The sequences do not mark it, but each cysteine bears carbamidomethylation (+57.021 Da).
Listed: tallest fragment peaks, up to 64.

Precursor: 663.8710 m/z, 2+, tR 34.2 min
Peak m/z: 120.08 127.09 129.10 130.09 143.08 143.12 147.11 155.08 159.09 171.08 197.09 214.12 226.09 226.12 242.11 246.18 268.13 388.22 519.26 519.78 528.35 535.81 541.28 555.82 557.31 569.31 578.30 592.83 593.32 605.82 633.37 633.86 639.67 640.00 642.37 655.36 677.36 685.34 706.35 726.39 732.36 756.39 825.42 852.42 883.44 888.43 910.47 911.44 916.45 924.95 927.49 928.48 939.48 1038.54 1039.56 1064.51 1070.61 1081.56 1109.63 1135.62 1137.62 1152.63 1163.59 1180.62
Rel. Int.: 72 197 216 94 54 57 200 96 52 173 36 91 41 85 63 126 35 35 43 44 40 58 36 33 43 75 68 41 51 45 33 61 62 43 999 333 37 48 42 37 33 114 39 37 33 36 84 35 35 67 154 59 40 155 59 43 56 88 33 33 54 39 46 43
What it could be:
1. VNWERAPGK(carb)VK (confidence 0.80)
2. (carb)-VNWERAPGKVK (confidence 0.05)
Positional isomers that this scan does not fully resolve.
Source protein: Collagen alpha-1(XII) chain isoform X1 (COL12A1, A0ABM5GDJ7)
Protein positions: 1585-1595
Fragment annotation (first sequence): prec-NH3 2+ 655.36, y1-H2O 129.10, y1 147.11, y2 246.18, b6 756.39, y1-NH3 130.09, b2 214.12, b9 1081.56, APG internal 226.12, b8 910.47, Imm-W 159.09, b5 685.34, b10-NH3 1163.59, y10-NH3 2+ 605.82, y9 2+ 557.31, b10 1180.62, a10 1152.63, b9 2+ 541.28, b2-NH3 197.09

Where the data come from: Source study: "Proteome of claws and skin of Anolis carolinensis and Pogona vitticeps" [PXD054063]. The study covers Anolis carolinensis and Pogona vitticeps. The study tests whether genes linked to claws (hair keratin homologs and epidermal differentiation complex genes EDYM1 and EDCCs) are expressed as proteins in lizard claws. Claws or claw-bearing toes and skin of the green anole and bearded dragon were compared by shotgun proteomics. Sample details: material: back skin. The proteins were cleaved with trypsin. The fragmentation method was HCD, and the measurements were made on Orbitrap Exploris 480.